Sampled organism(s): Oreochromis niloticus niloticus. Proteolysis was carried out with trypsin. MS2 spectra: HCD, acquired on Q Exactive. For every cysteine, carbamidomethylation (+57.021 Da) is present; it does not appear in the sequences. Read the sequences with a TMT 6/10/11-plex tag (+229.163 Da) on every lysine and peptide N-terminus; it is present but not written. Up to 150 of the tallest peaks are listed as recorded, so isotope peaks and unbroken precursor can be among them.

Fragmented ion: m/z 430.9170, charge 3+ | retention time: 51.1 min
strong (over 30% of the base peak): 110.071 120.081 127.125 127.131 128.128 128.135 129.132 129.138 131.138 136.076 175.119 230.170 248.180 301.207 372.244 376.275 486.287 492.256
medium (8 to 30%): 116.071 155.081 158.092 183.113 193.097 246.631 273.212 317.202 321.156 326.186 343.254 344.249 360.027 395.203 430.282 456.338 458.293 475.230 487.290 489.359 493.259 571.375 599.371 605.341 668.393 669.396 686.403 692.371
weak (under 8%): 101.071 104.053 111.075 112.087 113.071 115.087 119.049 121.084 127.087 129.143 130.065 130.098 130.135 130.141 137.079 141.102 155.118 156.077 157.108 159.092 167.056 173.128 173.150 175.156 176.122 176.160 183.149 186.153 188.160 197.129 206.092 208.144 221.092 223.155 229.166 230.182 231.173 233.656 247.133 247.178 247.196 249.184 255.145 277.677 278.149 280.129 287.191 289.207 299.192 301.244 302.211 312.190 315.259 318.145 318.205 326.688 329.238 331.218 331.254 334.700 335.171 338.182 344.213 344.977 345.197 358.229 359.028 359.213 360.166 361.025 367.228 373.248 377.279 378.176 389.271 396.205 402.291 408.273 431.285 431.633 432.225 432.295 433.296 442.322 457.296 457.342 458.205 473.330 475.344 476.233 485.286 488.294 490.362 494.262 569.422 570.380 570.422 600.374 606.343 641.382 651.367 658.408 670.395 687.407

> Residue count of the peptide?
It has 10 residues.

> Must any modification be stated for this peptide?
No.

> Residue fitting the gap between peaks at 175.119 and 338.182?
The separation is 163.063, consistent with tyrosine (Y) at residue mass 163.063.

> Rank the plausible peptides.
1. AANLSLPGYR | near certain, 99%

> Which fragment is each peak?
  486.287 b3+
  492.256 y4+
  131.138 reporter
  230.170 tag ion
  128.135 reporter
  129.132 reporter
  129.138 reporter
  128.128 reporter
  127.131 reporter
  175.119 y1+
  127.125 reporter
  372.244 b2+
  136.076 imm. Y
  301.207 b1+
  599.371 b4+
  395.203 y3+
  668.393 b5-H2O+
  246.631 y4++
  493.259 y4+ isotope
  155.081 internal-PG
  686.403 b5+
  475.230 y4-NH3+
  193.097 internal-GY-CO
  487.290 b3+ isotope
  158.092 y1-NH3+
  571.375 a4+
  458.293 a3+
  669.396 b5-H2O+ isotope
  605.341 y5+
  273.212 a1+
  692.371 y6+
  321.156 y2-NH3+
  344.249 a2+
  231.173 tag ion isotope
  600.374 b4+ isotope
  130.135 reporter
  378.176 y3-NH3+
  318.145 internal-PGY
  658.408 a5+
  687.407 b5+ isotope
  247.133 y4++ isotope
  476.233 y4-NH3+ isotope
  396.205 y3+ isotope
  338.182 y2+
  127.087 internal-PG-CO
  373.248 b2+ isotope
  112.087 imm. R-NH3
  221.092 internal-GY
  302.211 b1+ isotope
  130.141 reporter
  176.122 y1+ isotope
  137.079 imm. Y isotope
  494.262 y4+ 2nd isotope
  488.294 b3+ 2nd isotope
  606.343 y5+ isotope
  157.108 y1-H2O+
  670.395 b5-H2O+ 2nd isotope
  129.143 reporter

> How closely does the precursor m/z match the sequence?
Calculation gives m/z 430.9171, hence an error of -0.2 ppm.

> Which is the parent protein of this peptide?
Lymphocyte cytosolic protein 1 (L-plastin) (LCP1, A0A669DPK6), residues 43 to 52.

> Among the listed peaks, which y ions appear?
y1, y2, y3, y4, y5 and y6.